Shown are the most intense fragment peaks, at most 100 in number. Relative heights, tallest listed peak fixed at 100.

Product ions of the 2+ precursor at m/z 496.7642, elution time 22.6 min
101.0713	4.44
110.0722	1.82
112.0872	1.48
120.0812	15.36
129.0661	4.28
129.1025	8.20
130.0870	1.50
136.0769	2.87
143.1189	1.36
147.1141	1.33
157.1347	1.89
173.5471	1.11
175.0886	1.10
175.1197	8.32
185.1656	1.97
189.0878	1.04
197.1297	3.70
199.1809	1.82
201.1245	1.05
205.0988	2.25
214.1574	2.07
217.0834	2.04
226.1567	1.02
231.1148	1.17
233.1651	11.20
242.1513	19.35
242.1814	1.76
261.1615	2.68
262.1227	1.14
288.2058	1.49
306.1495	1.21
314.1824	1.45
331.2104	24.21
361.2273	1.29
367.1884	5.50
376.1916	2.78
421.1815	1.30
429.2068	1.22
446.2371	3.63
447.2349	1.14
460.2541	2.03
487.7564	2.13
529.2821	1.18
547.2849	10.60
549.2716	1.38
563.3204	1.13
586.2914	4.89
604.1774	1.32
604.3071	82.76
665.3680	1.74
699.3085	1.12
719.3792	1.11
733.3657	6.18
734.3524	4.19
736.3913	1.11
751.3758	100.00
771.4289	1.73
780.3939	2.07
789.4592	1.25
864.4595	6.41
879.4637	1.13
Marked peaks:
175.1197 → y1 +R
331.2104 → y3 +GV
604.3071 → y6 +GTD
751.3758 → y7 +F
376.1916 → y7^2+
864.4595 → y8 +I
129.0661 → b2 +GA
242.1513 → b3 +I
446.2371 → b5 +FG
547.2849 → b6 +T
314.1824 → y3-NH3
429.2068 → y4-NH3
586.2914 → y6-H2O
733.3657 → y7-H2O
734.3524 → y7-NH3
367.1884 → y7-H2O^2+
529.2821 → b6-H2O
101.0713 → a2
214.1574 → a3
487.7564 → parent-H2O^2+
189.0878 → int(TD-CO)
205.0988 → int(FG)
217.0834 → int(TD)
233.1651 → int(IF-CO)
261.1615 → int(IF)
112.0872 → Imm-R-NH3
120.0812 → Imm-F
Sequence: GAIFGTDGVR
Estimated confidence: 0.99
Mods: none
Molecular formula: C43H69N13O14
Precursor mass error: +5.2 ppm
Intensity explained: 85%
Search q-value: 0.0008
Source protein: Phosphoglucosamine mutase (glmM, A0A1M6E4G1)
Location: 10-19
Peptide ends: one end was not made by the enzyme
Stretches of unproven order: G1-A2, G8-V9

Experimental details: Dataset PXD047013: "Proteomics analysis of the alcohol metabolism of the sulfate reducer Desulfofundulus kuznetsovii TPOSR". Organism(s): Desulfofundulus sp. TPOSR. Experimental condition: strain: TPOSR (DSM 110707); genome: GCF_011393055.1; material: cells; treatment: lactate (20 mM) as electron donor; time: mid-exponential phase. Enzyme used for proteolysis: trypsin. Acquisition: HCD on Orbitrap Exploris 480.